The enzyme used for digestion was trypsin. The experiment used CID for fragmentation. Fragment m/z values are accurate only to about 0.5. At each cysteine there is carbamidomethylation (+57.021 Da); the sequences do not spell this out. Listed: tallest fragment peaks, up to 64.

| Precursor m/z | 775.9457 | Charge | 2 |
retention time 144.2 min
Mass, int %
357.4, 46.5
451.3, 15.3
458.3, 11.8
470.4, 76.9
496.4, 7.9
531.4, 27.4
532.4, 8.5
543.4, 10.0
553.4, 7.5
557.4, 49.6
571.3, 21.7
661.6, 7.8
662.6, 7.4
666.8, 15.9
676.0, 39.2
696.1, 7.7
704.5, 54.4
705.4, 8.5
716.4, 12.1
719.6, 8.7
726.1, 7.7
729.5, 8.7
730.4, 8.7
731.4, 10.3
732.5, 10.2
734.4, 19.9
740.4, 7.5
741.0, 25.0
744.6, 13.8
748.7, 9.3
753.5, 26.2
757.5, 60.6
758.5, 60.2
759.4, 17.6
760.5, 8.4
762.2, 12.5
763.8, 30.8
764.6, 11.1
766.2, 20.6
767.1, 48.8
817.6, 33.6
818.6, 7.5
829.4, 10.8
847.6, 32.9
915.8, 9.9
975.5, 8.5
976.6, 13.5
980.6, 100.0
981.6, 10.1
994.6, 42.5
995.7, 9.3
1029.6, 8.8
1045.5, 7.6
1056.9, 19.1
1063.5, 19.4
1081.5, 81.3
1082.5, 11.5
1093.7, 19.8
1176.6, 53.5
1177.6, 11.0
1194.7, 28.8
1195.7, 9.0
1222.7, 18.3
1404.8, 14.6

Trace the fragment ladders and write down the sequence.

Precursor record: m/z 775.9457 | charge 2+ | neutral mass 1549.877 Da.

y series, read from the C-terminus, starting from water plus a proton (19.018):
y 357.4: +338.4 = a stretch of undetermined residues
y 470.4: +113.0 = L/I
y 557.4: +87.0 = S
y 704.5: +147.1 = F
y 817.6: +113.1 = L/I
y 980.6: +163.0 = Y
y 1093.7: +113.1 = L/I
y 1222.7: +129.0 = E
From: last y ion; to: whole peptide (MH+); difference: 328.2 = a stretch of undetermined residues

b series, read from the N-terminus, starting from a proton (1.007):
b 458.3: +457.3 = a stretch of undetermined residues
b 571.3: +113.0 = L/I
b 734.4: +163.1 = Y
b 847.6: +113.2 = L/I
b 994.6: +147.0 = F
b 1081.5: +86.9 = S
b 1194.7: +113.2 = L/I
b 1404.8: +210.1 = perhaps L/I + P (order unknown)
End of the b ladder to MH+ - H2O: 128.1 = K/Q

Partial sequence: <gap 328.2>ELYLFSL<gap 210.1>(K/Q). L stands for leucine or isoleucine, which have the same mass.

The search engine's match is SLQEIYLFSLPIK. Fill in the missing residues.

SLQ accounts for the 328.2 gap (calc. 328.175).
PI accounts for the 210.1 gap (calc. 210.137).
Peptide mass: 1549.876 Da (calculated).

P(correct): 99%
Matched peaks:
- y3, 357.4
- b4, 458.3
- y4, 470.4
- a5, 543.4
- b5-H2O, 553.4
- y5, 557.4
- b5, 571.3
- y11^2, 676.0
- y6, 704.5
- y6+i, 705.4
- b6-H2O, 716.4
- b6, 734.4
- prec-H2O^2, 767.1
- y7, 817.6
- y7+i, 818.6
- b7-H2O, 829.4
- b7, 847.6
- b8-H2O, 976.6
- y8, 980.6
- y8+i, 981.6
- b8, 994.6
- b8+i, 995.7
- b9, 1081.5
- b9+i, 1082.5
- y9, 1093.7
- b10-H2O, 1176.6
- b10-H2O+i, 1177.6
- b10, 1194.7
- b10+i, 1195.7
- y10, 1222.7
- b12, 1404.8